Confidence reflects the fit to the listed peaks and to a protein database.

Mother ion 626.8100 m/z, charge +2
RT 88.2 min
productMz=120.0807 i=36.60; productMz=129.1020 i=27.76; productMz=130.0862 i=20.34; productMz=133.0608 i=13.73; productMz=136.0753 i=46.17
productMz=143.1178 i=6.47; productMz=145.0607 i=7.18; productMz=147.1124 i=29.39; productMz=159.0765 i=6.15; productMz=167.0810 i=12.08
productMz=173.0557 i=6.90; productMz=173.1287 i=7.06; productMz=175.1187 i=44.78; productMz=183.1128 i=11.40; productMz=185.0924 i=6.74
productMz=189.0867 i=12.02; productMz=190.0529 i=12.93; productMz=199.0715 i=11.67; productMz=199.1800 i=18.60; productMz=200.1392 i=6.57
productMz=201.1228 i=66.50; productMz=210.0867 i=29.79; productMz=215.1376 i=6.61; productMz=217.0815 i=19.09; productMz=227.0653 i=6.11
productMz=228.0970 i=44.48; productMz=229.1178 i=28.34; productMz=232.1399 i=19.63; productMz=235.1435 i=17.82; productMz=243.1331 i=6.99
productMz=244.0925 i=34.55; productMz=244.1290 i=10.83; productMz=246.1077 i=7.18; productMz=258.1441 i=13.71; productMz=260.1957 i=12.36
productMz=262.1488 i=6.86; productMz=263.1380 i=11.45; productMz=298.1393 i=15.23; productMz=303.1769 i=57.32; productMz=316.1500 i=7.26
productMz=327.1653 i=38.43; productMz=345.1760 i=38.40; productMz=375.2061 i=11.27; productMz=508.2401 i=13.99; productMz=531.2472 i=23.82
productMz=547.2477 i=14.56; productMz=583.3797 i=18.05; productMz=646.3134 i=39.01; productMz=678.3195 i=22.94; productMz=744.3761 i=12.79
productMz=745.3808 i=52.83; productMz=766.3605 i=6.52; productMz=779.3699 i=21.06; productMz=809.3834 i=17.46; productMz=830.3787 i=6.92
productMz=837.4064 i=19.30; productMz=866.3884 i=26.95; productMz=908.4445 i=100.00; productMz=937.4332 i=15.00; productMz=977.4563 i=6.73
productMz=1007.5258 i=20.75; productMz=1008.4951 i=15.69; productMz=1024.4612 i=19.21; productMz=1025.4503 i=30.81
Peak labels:
ion	m/z
y1	175.12
y2	303.18
y4	547.25
y5	646.31
y6	745.38
y7	908.44
b1	145.06
b2	246.11
b3	345.18
b4	508.24
b2-H2O	228.10
b3-H2O	327.17
imm Y	136.08
Shortlist:
* [Carbamyl]-TTVYVVEDQR | 0.99
Modified residues: carbamylation on the N-terminus | Molecular formula: C53H85N15O20 | Precursor error: -3.3 ppm | Cleavages seen: 8 of 9 | Measured neutral mass: 1251.605 Da | Order not shown by the fragments: E7-D8

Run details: Species: Homo sapiens. For digestion, trypsin was used. Fragmentation method: HCD.